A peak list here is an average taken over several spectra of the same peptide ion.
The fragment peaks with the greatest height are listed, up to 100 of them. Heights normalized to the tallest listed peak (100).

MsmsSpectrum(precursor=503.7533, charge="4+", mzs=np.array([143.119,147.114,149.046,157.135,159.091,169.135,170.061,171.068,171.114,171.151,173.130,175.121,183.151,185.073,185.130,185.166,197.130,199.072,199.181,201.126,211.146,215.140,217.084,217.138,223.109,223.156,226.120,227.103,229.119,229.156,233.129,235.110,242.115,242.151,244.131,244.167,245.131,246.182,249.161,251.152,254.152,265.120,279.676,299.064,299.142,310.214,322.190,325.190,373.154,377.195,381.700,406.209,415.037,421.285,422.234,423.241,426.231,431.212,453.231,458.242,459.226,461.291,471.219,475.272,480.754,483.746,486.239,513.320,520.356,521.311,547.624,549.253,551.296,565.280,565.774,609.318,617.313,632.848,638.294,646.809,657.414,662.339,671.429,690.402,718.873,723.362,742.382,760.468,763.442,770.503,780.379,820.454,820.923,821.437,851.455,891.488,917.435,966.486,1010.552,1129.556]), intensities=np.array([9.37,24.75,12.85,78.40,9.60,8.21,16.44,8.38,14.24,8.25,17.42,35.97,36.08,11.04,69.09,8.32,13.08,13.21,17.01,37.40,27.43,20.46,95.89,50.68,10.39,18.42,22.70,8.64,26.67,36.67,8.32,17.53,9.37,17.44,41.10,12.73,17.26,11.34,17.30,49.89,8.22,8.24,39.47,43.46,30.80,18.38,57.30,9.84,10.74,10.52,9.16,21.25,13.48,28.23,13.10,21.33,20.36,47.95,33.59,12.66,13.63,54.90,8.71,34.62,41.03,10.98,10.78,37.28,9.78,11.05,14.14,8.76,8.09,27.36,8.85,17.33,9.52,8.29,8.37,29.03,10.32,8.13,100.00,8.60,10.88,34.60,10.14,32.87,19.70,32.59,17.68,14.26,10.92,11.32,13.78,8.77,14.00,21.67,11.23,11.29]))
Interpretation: IALGTTYYYDKNWTFR (99%)
Chemical formula: C96H134N22O26
Stretches of unproven order: I1-A2, L3-Y7
Assignments: a2 (157.14), imm. W (159.09), y1 (175.12), b2 (185.13), int. ALG (242.15), y2 (322.19), y8(3+) (377.20), y3-NH3 (406.21), y3 (423.24), y6(2+) (426.23), y7(2+) (483.75), int. NWTF (549.25), y8(2+) (565.28), y8(2+) 13C (565.77), y4 (609.32), y9-NH3(2+) (638.29), y9(2+) (646.81), y5 (723.36), y6 (851.46), y7 (966.49), y8 (1129.56)

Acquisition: Species: Escherichia coli. Fragmentation: HCD.